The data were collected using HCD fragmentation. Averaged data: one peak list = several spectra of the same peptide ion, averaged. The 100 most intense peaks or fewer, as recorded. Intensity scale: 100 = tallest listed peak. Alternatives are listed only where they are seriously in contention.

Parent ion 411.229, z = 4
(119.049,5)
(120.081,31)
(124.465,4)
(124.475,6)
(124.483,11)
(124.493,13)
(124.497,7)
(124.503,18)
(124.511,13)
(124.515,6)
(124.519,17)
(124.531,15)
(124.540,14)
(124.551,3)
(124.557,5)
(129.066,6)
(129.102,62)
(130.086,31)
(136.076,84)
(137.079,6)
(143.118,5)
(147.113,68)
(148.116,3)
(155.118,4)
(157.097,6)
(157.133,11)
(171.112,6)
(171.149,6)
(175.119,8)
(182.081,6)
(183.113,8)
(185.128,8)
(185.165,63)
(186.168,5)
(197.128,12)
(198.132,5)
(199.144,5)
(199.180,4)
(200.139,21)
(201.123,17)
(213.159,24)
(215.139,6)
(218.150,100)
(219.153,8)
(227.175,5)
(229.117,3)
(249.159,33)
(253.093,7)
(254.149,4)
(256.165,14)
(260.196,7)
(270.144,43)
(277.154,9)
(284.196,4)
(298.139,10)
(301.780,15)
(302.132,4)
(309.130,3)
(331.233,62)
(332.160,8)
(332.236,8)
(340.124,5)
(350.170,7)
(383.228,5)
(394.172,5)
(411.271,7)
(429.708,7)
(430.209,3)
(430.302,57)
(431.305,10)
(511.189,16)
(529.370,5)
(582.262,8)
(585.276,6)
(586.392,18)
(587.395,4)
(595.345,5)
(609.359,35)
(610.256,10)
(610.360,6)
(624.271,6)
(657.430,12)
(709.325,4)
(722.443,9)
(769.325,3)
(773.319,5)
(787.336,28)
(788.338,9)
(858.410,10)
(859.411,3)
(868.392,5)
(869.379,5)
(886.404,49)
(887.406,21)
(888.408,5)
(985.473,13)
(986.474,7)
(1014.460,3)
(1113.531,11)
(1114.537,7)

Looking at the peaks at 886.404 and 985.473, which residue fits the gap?
Observed 99.069, residue mass 99.068, matched to valine (V).

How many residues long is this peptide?
A total of 16 residues.

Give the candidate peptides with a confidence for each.
YLNGHSDVVAGVVIAK (0.99)

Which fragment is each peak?
129.066: internal AG, 129.102: y(1)-18, 130.086: y(1)-17, 136.076: imm Y, 137.079: imm Y M+1, 143.118: internal VA-28, 147.113: y(1), 148.116: y(1) M+1, 157.097: internal GV, 157.133: internal IA-28, 171.112: internal VA, 171.149: internal VV-28, 185.128: internal IA, 185.165: internal VI-28, 186.168: internal VI-28 M+1, 199.144: internal VV, 200.139: y(2)-18, 201.123: y(2)-17, 213.159: internal VI, 218.150: y(2), 219.153: y(2) M+1, 249.159: a(2), 256.165: internal GVV, 277.154: b(2), 284.196: internal VIA, 302.132: internal SDV, 309.130: internal NGH, 331.233: y(3), 332.236: y(3) M+1, 340.124: internal HSD, 394.172: b(7)^2+, 430.302: y(4), 431.305: y(4) M+1, 529.370: y(5), 585.276: b(5), 586.392: y(6), 587.395: y(6) M+1, 657.430: y(7), 769.325: b(7)-18, 787.336: b(7), 788.338: b(7) M+1, 858.410: a(8), 859.411: a(8) M+1, 868.392: b(8)-18, 869.379: b(8)-17, 886.404: b(8), 887.406: b(8) M+1, 888.408: b(8) M+2, 985.473: b(9), 986.474: b(9) M+1, 1113.531: b(11), 1114.537: b(11) M+1

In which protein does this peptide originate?
Cystathionine gamma-synthase (metB, P00935), residues 199 to 214.

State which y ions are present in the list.
y1, y2, y3, y4, y5, y6 and y7.